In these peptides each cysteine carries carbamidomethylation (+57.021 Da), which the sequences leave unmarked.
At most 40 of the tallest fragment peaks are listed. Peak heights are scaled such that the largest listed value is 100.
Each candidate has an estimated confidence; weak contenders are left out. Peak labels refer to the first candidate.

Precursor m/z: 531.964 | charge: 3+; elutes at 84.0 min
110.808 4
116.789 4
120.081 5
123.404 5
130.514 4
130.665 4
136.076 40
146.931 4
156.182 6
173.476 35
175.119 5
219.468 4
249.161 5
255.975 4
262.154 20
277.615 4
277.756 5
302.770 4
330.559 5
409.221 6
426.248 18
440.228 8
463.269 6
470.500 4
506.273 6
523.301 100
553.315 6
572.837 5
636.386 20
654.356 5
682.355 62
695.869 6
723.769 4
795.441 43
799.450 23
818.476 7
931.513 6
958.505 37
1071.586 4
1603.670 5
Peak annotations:
ion	m/z
y1 +R	175.119
y4 +PGP	426.248
y5 +P	523.301
y5++	262.154
y6 +I	636.386
y7 +Y	799.450
b4	440.228
b5 +L	553.315
b6 +E	682.355
b7 +I	795.441
b8 +Y	958.505
b9 +I	1071.586
y4-NH3	409.221
y5-NH3	506.273
a6	654.356
Imm-Y	136.076
Candidate peptides: {"RAPDLEIYIPPGPR": "99%"}
Mods: none; Elemental formula: C73H116N20O20; Calculated monoisotopic mass: 1592.8675 Da; Matched intensity: 74%; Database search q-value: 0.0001; From protein: Energy-dependent translational throttle protein EttA (ettA, Q728L7); Protein positions: 310-323; Organism: Nitratidesulfovibrio vulgaris; Neutral mass: 1592.870 Da

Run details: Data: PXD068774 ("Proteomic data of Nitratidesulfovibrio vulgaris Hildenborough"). Species of origin: Nitratidesulfovibrio vulgaris str. Hildenborough. The sample: strain: Hildenborough DSM 644; material: whole cell pellet; treatment: no sulfamethoxazole; dose: 0 µM; medium: hydrogen, acetate, sulfate; time: day 31, late stationary phase; extract: tryptic digest of crude extract. The digesting enzyme was trypsin. The mass spectrometer used was Orbitrap Fusion, with HCD as the fragmentation method.